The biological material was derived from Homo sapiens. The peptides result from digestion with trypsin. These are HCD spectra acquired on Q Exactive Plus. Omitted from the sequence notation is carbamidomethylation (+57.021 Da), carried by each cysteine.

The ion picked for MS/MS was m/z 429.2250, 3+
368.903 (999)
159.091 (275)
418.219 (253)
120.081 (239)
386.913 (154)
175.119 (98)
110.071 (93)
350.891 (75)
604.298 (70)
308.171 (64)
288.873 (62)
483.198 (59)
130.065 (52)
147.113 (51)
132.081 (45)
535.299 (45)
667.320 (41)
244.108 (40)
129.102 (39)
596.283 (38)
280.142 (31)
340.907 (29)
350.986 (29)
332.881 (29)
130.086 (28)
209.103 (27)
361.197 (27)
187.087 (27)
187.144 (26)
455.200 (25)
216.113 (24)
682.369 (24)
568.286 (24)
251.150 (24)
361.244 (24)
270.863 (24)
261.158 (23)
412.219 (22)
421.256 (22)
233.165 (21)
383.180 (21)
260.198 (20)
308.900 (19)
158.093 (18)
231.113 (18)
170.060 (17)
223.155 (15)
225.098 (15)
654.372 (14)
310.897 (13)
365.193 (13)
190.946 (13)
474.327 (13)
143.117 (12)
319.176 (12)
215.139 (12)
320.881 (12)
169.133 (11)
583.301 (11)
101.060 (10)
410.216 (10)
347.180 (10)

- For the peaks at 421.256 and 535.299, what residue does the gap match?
  The step is 114.043; asparagine (N) has residue mass 114.043 and matches it.

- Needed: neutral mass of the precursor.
  With 1.00728 as the proton mass, (m/z − 1.00728) × 3 = 1284.653 Da.

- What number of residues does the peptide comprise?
  10 residues long.

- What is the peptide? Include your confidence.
  VAHLNFWGWR (confidence 0.99)

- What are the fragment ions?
  110.07: immonium H
120.08: immonium F
143.12: a2
158.09: y1-NH3
159.09: immonium W
175.12: y1
308.17: b3
361.20: y2
365.19: int. HLN
418.22: y3
421.26: b4
535.30: b5
604.30: y4
654.37: a6
682.37: b6